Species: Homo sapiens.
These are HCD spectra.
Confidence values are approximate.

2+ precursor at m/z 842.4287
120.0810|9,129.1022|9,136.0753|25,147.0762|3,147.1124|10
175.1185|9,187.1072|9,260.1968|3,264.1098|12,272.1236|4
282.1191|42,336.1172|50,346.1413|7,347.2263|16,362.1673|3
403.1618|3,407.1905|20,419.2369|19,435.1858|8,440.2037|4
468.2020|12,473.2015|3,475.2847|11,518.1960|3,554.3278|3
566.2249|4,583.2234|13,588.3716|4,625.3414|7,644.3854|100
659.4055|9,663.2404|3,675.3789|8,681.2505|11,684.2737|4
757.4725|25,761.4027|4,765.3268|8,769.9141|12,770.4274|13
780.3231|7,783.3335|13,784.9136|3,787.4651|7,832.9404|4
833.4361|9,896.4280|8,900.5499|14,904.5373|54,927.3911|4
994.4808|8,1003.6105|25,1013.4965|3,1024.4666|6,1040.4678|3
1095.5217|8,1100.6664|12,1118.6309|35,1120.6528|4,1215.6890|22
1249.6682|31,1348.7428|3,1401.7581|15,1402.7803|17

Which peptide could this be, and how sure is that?
YGDVMDVFIPKPFR
Conf.: 99%

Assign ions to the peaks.
y5	644.39
y7	904.54
b3	336.12
y9	1118.63
y10	1249.67
immonium Y	136.08
y8	1003.61
y6	757.47
a4	407.19
y3	419.24
b6	681.25
y1	175.12
immonium F	120.08
p-H2O 2+	833.44
b4	435.19
int(DVM)	346.14
y10 2+	625.34
b7	780.32
b5	566.22
int(GDV)	272.12
b8	927.39
b6-H2O	663.24
y11	1348.74
b9	1040.47
int(DVF)	362.17
int(GDVM)	403.16